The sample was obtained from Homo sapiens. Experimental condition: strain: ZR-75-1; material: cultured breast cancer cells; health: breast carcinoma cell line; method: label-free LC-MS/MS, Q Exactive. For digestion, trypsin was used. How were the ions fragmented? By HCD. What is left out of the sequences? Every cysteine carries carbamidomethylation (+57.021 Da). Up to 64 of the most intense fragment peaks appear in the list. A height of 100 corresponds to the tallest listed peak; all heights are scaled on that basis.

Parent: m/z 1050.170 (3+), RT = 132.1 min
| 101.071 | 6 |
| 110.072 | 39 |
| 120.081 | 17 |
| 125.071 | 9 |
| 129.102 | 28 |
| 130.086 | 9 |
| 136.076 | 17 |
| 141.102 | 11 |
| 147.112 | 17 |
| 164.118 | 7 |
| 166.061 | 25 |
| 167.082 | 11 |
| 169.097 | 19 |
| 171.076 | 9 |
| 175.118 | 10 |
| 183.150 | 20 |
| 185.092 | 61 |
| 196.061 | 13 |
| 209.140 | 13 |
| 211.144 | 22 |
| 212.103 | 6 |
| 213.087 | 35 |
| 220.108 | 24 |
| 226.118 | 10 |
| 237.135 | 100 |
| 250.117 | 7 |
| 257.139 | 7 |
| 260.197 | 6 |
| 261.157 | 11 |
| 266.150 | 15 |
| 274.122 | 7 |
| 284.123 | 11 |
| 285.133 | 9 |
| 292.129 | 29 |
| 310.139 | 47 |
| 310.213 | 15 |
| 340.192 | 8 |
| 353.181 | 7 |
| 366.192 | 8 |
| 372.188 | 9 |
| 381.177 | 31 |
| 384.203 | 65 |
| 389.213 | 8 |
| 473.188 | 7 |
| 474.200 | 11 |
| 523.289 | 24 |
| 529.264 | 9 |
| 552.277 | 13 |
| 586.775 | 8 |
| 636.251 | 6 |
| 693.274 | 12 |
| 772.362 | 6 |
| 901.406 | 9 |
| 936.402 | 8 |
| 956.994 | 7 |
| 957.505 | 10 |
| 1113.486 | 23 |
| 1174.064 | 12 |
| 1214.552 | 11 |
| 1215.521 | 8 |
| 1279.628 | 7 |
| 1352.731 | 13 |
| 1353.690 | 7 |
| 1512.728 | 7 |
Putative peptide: VHFPDPNKLHCFQLTVTPDEGYYQGGK isolated at M+1
Confidence: 0.55
Could also be: VHFPDPNKLHCFQ[+0.9840]LTVTPDEGYYQGGK, 0.20; VHFPDPN[+0.9840]KLHCFQLTVTPDEGYYQGGK, 0.15
Protein: NEDD8-conjugating enzyme UBE2F (UBE2F, Q969M7)
Protein positions: 54-80
Taxon: Homo sapiens
Measured neutral mass: 3147.488 Da (M+1 peak)
Labelled peaks for the first candidate:
| 101.071 | 6 | immonium Q
| 110.072 | 39 | immonium H
| 120.081 | 17 | immonium F
| 125.071 | 9 | unknown
| 129.102 | 28 | y1-H2O
| 130.086 | 9 | y1-NH3
| 136.076 | 17 | immonium Y
| 141.102 | 11 | unknown
| 147.112 | 17 | y1
| 164.118 | 7 | unknown
| 166.061 | 25 | unknown
| 167.082 | 11 | unknown
| 169.097 | 19 | unknown
| 171.076 | 9 | unknown
| 175.118 | 10 | unknown
| 183.150 | 20 | unknown
| 185.092 | 61 | unknown
| 196.061 | 13 | unknown
| 209.140 | 13 | a2
| 211.144 | 22 | unknown
| 212.103 | 6 | unknown
| 213.087 | 35 | unknown
| 220.108 | 24 | unknown
| 226.118 | 10 | unknown
| 237.135 | 100 | b2
| 250.117 | 7 | unknown
| 257.139 | 7 | unknown
| 260.197 | 6 | unknown
| 261.157 | 11 | y3
| 266.150 | 15 | unknown
| 274.122 | 7 | unknown
| 284.123 | 11 | unknown
| 285.133 | 9 | unknown
| 292.129 | 29 | unknown
| 310.139 | 47 | internal PDP
| 310.213 | 15 | unknown
| 340.192 | 8 | unknown
| 353.181 | 7 | unknown
| 366.192 | 8 | b3-H2O
| 372.188 | 9 | y4-NH3
| 381.177 | 31 | unknown
| 384.203 | 65 | b3
| 389.213 | 8 | y4
| 473.188 | 7 | unknown
| 474.200 | 11 | unknown
| 523.289 | 24 | unknown
| 529.264 | 9 | unknown
| 552.277 | 13 | y5
| 586.775 | 8 | unknown
| 636.251 | 6 | unknown
| 693.274 | 12 | unknown
| 772.362 | 6 | y7
| 901.406 | 9 | y8
| 936.402 | 8 | unknown
| 956.994 | 7 | unknown
| 957.505 | 10 | unknown
| 1113.486 | 23 | y10
| 1174.064 | 12 | unknown
| 1214.552 | 11 | unknown
| 1215.521 | 8 | unknown
| 1279.628 | 7 | unknown
| 1352.731 | 13 | unknown
| 1353.690 | 7 | unknown
| 1512.728 | 7 | unknown